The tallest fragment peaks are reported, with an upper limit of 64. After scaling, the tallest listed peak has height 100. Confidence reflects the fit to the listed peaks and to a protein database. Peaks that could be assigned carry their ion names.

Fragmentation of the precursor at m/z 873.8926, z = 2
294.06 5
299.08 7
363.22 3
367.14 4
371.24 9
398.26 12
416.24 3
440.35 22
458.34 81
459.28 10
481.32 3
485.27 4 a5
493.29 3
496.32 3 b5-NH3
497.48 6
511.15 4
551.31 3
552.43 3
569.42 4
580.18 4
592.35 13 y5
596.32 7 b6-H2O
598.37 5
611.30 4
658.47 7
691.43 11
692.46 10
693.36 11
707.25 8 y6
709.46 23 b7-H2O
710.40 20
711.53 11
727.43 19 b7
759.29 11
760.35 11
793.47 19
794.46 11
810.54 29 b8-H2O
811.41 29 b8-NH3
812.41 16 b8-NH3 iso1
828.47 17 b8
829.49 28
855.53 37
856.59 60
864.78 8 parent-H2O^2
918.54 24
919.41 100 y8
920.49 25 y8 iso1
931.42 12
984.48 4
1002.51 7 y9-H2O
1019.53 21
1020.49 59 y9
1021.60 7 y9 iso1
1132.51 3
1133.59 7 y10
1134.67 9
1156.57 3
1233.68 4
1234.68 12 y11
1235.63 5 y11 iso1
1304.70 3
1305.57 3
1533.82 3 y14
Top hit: VNNNATLTPN(deam)DSNDEK
Assignment confidence: strong
PTMs: deamidation on N10 | Theoretical neutral mass: 1745.7704 Da | Share of listed intensity explained: 43% | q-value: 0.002 | From protein: SWI/SNF chromatin-remodeling complex subunit SWI1 (SWI1, P09547) | Residues: 803-818 | Stretches of unproven order: V1-N2, N3-A5, P9-N10, S12-K16

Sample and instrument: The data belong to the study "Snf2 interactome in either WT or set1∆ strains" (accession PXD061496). Sampled organism(s): Saccharomyces cerevisiae. enzyme=trypsin. Source instrument: Orbitrap Fusion. MS2 resolution: low (0.5 m/z tolerance).